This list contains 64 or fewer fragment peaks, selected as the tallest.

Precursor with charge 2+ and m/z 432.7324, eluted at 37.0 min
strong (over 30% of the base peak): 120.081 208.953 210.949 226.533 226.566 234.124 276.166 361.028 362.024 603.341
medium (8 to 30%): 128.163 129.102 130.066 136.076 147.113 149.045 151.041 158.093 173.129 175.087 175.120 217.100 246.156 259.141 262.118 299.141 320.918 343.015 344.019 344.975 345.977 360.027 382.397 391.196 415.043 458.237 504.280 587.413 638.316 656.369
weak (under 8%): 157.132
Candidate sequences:
#1 NFVIDTR	99%
Modified residues: none | Molecular formula: C38H61N11O12 | Calculated mass: 863.4501 Da | Share of listed intensity explained: 37% | Bonds covered: 5 of 6 | Precursor neutral mass: 863.450 Da | Order taken from the database: N1-F2
Labelled peaks: 175.120 -> y1 +R; 276.166 -> y2 +T; 391.196 -> y3 +D; 504.280 -> y4 +I; 603.341 -> y5 +V; 262.118 -> b2 +NF; 158.093 -> y1-NH3; 259.141 -> y2-NH3; 234.124 -> a2; 120.081 -> immonium F

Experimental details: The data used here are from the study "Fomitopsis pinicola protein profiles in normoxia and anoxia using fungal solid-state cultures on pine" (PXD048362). Organism: Fomitopsis pinicola. Protein cleavage by trypsin. Run on Orbitrap Exploris 480.